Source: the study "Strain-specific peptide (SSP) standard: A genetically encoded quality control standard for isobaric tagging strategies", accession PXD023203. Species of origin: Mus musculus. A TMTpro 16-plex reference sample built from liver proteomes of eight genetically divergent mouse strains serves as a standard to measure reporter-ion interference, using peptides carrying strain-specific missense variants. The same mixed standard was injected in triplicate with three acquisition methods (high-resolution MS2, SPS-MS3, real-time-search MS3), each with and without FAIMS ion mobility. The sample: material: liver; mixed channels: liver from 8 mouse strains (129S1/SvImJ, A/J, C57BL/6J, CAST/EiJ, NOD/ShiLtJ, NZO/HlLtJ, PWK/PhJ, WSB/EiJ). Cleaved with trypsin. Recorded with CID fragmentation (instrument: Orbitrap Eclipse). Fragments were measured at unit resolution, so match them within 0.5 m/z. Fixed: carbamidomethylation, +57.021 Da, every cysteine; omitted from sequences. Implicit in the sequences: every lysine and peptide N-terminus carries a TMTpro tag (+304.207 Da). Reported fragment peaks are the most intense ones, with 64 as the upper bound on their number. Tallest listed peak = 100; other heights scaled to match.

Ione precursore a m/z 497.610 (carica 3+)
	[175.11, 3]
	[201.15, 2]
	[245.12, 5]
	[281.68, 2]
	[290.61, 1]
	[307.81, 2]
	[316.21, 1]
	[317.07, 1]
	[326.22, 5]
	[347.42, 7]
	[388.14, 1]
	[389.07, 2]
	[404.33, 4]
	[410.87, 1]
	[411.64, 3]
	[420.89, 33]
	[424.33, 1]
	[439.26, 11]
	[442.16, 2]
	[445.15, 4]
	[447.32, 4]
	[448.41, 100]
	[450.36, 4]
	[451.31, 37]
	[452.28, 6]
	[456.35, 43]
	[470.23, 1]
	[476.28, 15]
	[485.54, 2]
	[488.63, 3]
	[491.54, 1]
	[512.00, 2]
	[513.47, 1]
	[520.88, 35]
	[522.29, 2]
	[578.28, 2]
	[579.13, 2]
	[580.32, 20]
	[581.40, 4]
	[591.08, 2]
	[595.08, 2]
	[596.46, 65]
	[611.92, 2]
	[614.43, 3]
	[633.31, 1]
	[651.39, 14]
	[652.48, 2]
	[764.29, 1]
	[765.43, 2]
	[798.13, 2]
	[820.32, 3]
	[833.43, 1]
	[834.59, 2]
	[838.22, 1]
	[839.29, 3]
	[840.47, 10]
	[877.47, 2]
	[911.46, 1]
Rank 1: GSFPM[Oxidation]AEK, probable / FQAEMEK, unlikely
Modifications: oxidation on M5 | Molecular formula: C54[13C]14H109N11[15N]4O19S | Theoretical neutral mass: 1489.8096 Da | Bonds covered: 5 of 7 | Order taken from the database: G1-F3
Fragment matches for the first candidate: 326.22 y(3)^2 | 347.42 b(4)^2 | 411.64 b(5)-H2O^2 | 420.89 b(5)^2 | 439.26 y(5)-H2O^2 | 447.32 b(6)-H2O^2 | 448.41 y(5)^2 | 451.31 y(1) | 452.28 y(1) 13C | 456.35 b(6)^2 | 520.88 b(7)^2 | 580.32 y(2) | 581.40 y(2) 13C | 596.46 b(3) | 651.39 y(3) | 652.48 y(3) 13C | 840.47 b(5)